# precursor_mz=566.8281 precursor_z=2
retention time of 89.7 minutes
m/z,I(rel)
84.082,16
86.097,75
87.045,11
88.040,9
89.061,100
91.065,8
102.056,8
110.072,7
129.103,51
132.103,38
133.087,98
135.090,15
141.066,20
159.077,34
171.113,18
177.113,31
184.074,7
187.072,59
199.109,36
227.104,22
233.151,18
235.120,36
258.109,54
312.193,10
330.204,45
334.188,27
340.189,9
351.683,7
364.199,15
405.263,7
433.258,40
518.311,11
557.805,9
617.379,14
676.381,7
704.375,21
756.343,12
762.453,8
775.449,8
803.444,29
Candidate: GEALPHVVPTL 0.90
Chemical formula: C52H85N13O15 | Mass error: +11.3 ppm | Intensity explained: 47% | Cleavages seen: 7 of 10 | Protein: Dynein axonemal assembly factor 5 (DNAAF5, Q86Y56) | Residues: 599-609 | Observed mass: 1131.642 Da
Interpreted peaks: imm L/I = 86.097, imm E = 102.056, imm H = 110.072, y1 = 132.103, a2 = 159.077, b2 = 187.072, y2 = 233.151, b3 = 258.109, y3-H2O = 312.193, y3 = 330.204, internal PHV = 334.188, internal PHVV = 433.258, a7 = 676.381, b7 = 704.375, y7 = 762.453, a8 = 775.449, b8 = 803.444

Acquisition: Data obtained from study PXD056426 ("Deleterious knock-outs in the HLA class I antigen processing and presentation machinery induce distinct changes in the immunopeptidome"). organism=Homo sapiens. Experimental condition: strain: HAP1; material: cultured cells; extract: HLA class I immunopeptides (W6/32 immunoprecipitation). Measurement was carried out with no protease digestion. Note that the data were acquired on Q Exactive HF with HCD fragmentation.